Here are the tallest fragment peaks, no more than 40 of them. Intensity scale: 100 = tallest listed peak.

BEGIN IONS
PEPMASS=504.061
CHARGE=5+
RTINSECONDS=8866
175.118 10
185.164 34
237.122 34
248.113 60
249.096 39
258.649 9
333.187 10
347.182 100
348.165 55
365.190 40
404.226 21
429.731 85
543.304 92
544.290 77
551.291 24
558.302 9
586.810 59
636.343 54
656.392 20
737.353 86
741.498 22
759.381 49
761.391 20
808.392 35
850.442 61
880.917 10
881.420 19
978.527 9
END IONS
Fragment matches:
y7 737.353
b5 544.290
y8 850.442
y11++ 586.810
b3 348.165
y12++ 636.343
y14++ 759.381
b2 249.096
y5 551.291
y4 404.226
y16++ iso1 881.420
y16++ 880.917
y1 175.118
y3 333.187
y9 978.527
y10++ 558.302
Proposed sequence: [Gln->pyro-Glu]-QHVPVLVNEDMVGHKLGEFAGTR
Assignment confidence: confident
Modifications: cyclisation to pyroglutamate on the N-terminus
Monoisotopic mass: 2515.2642 Da
Bonds covered: 15 of 22
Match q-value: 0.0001
Protein's organism: Pseudomonas putida
Precursor neutral mass: 2515.269 Da

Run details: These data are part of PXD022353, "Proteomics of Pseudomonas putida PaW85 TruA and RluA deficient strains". In terms of species, the sample is from Pseudomonas putida KT2440. Conditions of this sample: strain: PaW85 (KT2440 isogenic); material: whole cells; genotype: truA deletion; medium: M9 glucose + casamino acids; time: mid-log phase. The digest was prepared with trypsin. Analysis was carried out on LTQ Orbitrap XL.